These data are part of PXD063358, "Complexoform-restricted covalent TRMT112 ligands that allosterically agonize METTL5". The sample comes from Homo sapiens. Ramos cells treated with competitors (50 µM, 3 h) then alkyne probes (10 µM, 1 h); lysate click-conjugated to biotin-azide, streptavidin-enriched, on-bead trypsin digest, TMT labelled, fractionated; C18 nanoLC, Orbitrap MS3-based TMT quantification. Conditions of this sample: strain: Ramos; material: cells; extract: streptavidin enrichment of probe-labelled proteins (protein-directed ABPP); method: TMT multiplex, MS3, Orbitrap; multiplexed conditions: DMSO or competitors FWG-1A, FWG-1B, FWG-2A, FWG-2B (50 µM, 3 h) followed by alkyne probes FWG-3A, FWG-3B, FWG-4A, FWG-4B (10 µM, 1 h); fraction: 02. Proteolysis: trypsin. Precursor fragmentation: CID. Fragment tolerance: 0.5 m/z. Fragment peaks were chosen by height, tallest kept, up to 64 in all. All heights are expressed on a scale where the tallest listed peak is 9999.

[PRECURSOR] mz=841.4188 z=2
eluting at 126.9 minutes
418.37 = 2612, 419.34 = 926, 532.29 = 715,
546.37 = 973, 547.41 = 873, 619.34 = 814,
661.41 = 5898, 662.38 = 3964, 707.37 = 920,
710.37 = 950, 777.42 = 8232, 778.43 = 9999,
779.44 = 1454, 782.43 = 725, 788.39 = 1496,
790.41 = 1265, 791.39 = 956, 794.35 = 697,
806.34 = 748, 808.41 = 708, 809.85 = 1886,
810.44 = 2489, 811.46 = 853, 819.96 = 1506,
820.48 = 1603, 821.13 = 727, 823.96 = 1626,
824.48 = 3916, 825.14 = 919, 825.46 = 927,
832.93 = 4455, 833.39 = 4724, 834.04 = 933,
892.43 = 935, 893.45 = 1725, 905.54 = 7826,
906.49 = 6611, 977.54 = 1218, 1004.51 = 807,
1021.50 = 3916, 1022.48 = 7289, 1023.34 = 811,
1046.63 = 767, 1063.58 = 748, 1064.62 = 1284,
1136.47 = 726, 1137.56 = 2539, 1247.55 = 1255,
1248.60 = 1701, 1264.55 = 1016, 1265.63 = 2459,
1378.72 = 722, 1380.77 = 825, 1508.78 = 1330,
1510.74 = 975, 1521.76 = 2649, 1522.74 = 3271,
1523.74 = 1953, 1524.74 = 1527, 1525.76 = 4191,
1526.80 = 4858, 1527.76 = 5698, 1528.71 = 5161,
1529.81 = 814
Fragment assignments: 532.29 -> y4 | 619.34 -> y5 +S | 777.42 -> y7 +AS | 892.43 -> y8 +D | 1021.50 -> y9 +E | 1136.47 -> y10 +D | 1264.55 -> y11 +Q | 418.37 -> b1 +(+304.21)-L | 546.37 -> b2 +Q | 661.41 -> b3 +D | 790.41 -> b4 +E | 905.54 -> b5 +D | 1063.58 -> b7 +AS | 1004.51 -> y9-17 | 1247.55 -> y11-17 | 1046.63 -> b7-17 | 833.39 -> precursor-17^2 | 419.34 -> b1 isotope
Assignment: (+304.21)-LQDEDASSTQQR (high, 99%)
Chemical formula: C61[13C]7H113N19[15N]2O28; Calculated monoisotopic mass: 1680.8239 Da; Precursor mass error: -0.5 ppm; Share of listed intensity explained: 30%; From protein: R3H domain-containing protein 1 (R3HDM1, Q15032); Measured neutral mass: 1680.823 Da; Stretches of unproven order: A6-S7, T9-R12